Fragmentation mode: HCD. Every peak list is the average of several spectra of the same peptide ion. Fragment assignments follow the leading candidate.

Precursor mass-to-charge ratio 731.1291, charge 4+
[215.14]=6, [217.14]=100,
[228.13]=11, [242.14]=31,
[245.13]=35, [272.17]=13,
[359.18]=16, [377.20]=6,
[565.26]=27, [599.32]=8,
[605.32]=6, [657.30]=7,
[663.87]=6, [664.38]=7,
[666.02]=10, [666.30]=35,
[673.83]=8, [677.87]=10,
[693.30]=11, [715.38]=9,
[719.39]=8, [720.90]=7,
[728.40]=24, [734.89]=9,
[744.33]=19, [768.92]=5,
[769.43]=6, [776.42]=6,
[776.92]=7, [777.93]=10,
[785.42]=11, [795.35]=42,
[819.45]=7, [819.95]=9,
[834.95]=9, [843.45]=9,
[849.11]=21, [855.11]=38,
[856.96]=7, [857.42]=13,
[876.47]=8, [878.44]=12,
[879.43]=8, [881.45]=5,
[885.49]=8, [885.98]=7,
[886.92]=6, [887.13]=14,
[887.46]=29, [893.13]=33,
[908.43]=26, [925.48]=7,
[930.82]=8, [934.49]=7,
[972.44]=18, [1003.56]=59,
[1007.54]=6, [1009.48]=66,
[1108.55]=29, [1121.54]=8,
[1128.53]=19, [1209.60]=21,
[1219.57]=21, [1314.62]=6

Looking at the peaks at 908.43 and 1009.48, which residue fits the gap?
The match is threonine (T): gap 101.05, residue mass 101.05.

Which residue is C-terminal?
R, that is, arginine.

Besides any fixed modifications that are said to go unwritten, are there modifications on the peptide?
No, there is none to report.

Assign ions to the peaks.
377.20 = y3 +MAR, 565.26 = y5 +GM, 795.35 = y7 +ET, 908.43 = y8 +L, 1009.48 = y9 +T, 1108.55 = y10 +V, 1209.60 = y11 +T, 673.83 = y12++ +H, 855.11 = y22+++, 893.13 = y23+++ +N, 930.82 = y24+++ +L, 245.13 = b2 +ML, 359.18 = b3 +N, 856.96 = b14++, 1007.54 = b17++ +TVT, 849.11 = b22+++, 217.14 = a2, 215.14 = int TL, 228.13 = int LN

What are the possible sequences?
MLNPIVRKFQYGQHTVTLETGMMAR 0.99

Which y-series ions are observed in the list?
y3, y5, y7, y8, y9, y10, y11, y12, y22, y23 and y24.